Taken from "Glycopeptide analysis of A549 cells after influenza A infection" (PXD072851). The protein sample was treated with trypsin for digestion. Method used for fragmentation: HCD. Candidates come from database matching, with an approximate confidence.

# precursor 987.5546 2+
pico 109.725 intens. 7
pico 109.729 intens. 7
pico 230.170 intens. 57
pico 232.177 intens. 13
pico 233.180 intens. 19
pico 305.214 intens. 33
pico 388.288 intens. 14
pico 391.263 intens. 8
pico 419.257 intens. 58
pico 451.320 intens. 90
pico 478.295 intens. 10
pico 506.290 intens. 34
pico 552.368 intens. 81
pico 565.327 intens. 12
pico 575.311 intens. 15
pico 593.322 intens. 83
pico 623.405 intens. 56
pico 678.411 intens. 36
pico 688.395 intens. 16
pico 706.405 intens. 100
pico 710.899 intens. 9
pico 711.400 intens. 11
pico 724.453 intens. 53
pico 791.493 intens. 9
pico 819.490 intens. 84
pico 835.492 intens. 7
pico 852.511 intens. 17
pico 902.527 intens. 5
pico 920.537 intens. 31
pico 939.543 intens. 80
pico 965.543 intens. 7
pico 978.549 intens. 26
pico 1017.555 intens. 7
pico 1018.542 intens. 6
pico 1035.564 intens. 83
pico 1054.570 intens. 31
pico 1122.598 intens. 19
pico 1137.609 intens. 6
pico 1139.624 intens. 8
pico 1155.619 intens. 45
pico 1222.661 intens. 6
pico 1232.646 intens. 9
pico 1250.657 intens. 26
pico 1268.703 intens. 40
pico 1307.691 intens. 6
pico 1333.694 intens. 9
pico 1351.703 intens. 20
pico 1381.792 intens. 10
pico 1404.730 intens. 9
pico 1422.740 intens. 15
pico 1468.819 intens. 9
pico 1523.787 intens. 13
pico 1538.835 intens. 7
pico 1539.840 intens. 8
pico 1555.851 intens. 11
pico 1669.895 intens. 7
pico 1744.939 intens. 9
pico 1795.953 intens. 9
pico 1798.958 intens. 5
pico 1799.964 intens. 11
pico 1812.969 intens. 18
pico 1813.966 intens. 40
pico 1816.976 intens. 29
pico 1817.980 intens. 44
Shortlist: {"[TMTpro]-NSSILTDSQTATK[TMTpro]": "99%"}
Modified residues: a TMTpro tag on the N-terminus and a TMTpro tag on K13; Calculated mass: 1973.0926 Da; Mass error: +1.0 ppm; Share of listed intensity explained: 80%; Backbone bonds with an ion: 12 of 12; Source protein: Polymerase basic protein 2 (PB2, A0A3Q8J5S9); Residues: 740-752; Protein's organism: Influenza A; Measured neutral mass: 1973.095 Da
Ion assignments: 451.320: y1 | 552.368: y2 | 623.405: y3 | 724.453: y4 | 852.511: y5 | 939.543: y6 | 1054.570: y7 | 1155.619: y8 | 1268.703: y9 | 1381.792: y10 | 1468.819: y11 | 1555.851: y12 | 419.257: b1 | 506.290: b2 | 593.322: b3 | 706.405: b4 | 819.490: b5 | 920.537: b6 | 1035.564: b7 | 1122.598: b8 | 1250.657: b9 | 1351.703: b10 | 1422.740: b11 | 1523.787: b12 | 835.492: y5-NH3 | 1137.609: y8-H2O | 1538.835: y12-NH3 | 575.311: b3-H2O | 688.395: b4-H2O | 902.527: b6-H2O | 1017.555: b7-H2O | 1018.542: b7-NH3 | 1232.646: b9-H2O | 1333.694: b10-H2O | 1404.730: b11-H2O | 391.263: a1 | 478.295: a2 | 565.327: a3 | 678.411: a4 | 791.493: a5 | 1222.661: a9 | 978.549: precursor-H2O 2+ | 305.214: whole tag | 1539.840: y12-NH3 isotope